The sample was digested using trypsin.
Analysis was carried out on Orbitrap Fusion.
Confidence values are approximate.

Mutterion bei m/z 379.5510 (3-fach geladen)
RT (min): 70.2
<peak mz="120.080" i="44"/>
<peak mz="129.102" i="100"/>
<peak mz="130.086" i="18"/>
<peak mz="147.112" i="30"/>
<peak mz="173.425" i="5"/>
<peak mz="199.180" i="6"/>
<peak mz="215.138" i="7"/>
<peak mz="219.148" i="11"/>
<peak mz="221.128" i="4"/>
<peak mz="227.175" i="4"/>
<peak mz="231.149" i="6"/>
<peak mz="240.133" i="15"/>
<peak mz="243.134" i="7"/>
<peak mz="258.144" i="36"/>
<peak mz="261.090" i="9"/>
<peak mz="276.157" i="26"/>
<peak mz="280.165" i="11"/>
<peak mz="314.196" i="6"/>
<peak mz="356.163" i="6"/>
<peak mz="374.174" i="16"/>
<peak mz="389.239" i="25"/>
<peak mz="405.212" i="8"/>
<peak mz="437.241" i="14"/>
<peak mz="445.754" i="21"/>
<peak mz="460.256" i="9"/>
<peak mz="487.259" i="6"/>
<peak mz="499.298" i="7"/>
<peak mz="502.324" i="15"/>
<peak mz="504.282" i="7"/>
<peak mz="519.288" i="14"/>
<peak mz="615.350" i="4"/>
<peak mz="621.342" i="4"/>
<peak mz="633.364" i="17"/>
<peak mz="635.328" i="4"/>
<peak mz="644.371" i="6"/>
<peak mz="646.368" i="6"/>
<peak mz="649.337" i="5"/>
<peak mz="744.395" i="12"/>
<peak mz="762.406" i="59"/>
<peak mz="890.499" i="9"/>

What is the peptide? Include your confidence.
VFKEMLIEK
Chance of being right: 99%
Runners-up: n/a

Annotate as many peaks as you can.
mz,ion
147.11,y1
276.16,y2
389.24,y3
502.32,y4
633.36,y5
762.41,y6
890.50,y7
445.75,y7++
519.29,y8++
504.28,b4
635.33,b5
129.10,y1-H2O
130.09,y1-NH3
258.14,y2-H2O
615.35,y5-H2O
744.40,y6-H2O
437.24,y7-NH3++
487.26,b4-NH3
219.15,a2
199.18,int LI-CO
215.14,int IE-CO
227.18,int LI
243.13,int IE
261.09,int EM
356.16,int EML-H2O
374.17,int EML
405.21,int FKE
120.08,F immonium

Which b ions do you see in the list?
b4 and b5.

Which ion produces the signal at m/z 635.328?
mz=635.328; ion=b5; description=the first 5 residues (VFKEM), charge 1+

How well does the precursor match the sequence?
m/z (calc) = 379.5510; error = 0.0 ppm.